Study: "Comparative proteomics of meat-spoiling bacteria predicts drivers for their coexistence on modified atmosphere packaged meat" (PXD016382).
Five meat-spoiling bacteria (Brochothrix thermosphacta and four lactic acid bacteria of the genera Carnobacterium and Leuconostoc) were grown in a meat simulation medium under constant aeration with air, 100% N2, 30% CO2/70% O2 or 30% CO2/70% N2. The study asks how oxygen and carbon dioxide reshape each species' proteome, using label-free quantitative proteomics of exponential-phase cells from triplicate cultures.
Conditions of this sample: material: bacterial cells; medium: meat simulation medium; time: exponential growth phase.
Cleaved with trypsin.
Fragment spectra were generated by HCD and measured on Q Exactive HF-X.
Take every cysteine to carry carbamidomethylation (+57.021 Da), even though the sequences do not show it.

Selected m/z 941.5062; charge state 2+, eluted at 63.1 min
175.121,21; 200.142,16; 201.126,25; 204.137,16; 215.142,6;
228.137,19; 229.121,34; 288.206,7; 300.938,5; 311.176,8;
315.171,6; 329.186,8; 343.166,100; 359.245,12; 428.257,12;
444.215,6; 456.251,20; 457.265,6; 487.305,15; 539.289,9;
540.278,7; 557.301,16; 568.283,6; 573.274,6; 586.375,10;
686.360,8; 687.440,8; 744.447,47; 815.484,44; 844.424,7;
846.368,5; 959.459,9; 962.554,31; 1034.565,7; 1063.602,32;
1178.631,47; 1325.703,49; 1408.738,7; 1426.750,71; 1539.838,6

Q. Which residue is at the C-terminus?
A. R, arginine.

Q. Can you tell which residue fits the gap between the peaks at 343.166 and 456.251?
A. Gap of 113.085 observed, consistent with residue mass 113.084 for leucine or isoleucine (L/I).

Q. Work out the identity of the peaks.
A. b3 = 343.166, y13 = 1426.750, y12 = 1325.703, y7 = 744.447, y11 = 1178.631, y8 = 815.484, b2 = 229.121, y10 = 1063.602, y9 = 962.554, a2 = 201.126, y1 = 175.121, b4 = 456.251, int. LN = 228.137, int. LN-CO = 200.142, b5 = 557.301, y4 = 487.305, a4 = 428.257, y3 = 359.245, y5 = 586.375, b5-H2O = 539.289, int. NIT = 329.186, b6-H2O = 686.360, int. NIT-H2O = 311.176, y2 = 288.206, b5-NH3 = 540.278, y13-H2O = 1408.738, y14 = 1539.838, a3 = 315.171, int. IT = 215.142

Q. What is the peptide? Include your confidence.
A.
#1 DLNITFDTFAGTVQAIR	0.99

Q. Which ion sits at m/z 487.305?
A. Peak m/z 487.305 -> y4: the last 4 residues (QAIR), charge 1+.

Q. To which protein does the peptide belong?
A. ABC transporter ATP-binding protein (MX635_07700, A0AAW8RDT0, Carnobacterium divergens), residues 9 to 25; number of other genes with the same peptide: 1.

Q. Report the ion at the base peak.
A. m/z 343.166 corresponds to b3, i.e. the first 3 residues (DLN), charge 1+.

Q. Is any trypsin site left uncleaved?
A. It has none.